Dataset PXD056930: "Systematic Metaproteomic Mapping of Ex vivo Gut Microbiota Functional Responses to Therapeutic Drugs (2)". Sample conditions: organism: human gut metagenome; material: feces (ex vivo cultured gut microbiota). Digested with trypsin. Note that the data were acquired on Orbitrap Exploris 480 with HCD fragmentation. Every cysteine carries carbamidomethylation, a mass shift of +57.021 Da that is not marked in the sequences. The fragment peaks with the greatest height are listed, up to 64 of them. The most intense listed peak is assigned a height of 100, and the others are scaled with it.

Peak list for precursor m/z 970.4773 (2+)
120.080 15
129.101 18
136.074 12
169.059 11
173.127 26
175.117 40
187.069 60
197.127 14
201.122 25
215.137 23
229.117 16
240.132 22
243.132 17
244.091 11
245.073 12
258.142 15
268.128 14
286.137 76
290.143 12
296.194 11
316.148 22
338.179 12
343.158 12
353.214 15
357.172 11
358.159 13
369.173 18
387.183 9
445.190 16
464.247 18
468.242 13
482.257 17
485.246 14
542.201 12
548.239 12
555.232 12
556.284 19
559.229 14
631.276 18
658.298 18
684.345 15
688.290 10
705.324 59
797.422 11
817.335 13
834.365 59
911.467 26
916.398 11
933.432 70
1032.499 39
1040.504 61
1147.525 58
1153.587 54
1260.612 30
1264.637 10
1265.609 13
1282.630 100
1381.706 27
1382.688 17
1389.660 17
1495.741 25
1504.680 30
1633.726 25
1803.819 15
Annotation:
ion	m/z
y_1 +R	175.117
y_2 +Y	338.179
y_3 +F	485.246
y_4 +A	556.284
y_5 +Q	684.345
y_6 +L	797.422
y_7 +N	911.467
y_8 +E	1040.504
y_9 +I	1153.587
y_10 +E	1282.630
y_11 +V	1381.706
y_12 +N	1495.741
b_3 +SDI	316.148
b_4 +E	445.190
b_5 +N	559.229
b_6 +V	658.298
y_10-17	1265.609
b_5-17	542.201
internal ENV	343.158
internal IEN	357.172
internal DIE	358.159
F immonium	120.080
Y immonium	136.074
Putative peptide: SDIENVEIENLQAFYR
Confidence in the match: 98%
Other candidates: -
Molecular formula: C85H130N22O30 | Calculated monoisotopic mass: 1938.9323 Da | Explained intensity: 36% | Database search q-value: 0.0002 | Precursor neutral mass: 1938.940 Da | Residues whose order the peaks leave open: S1-I3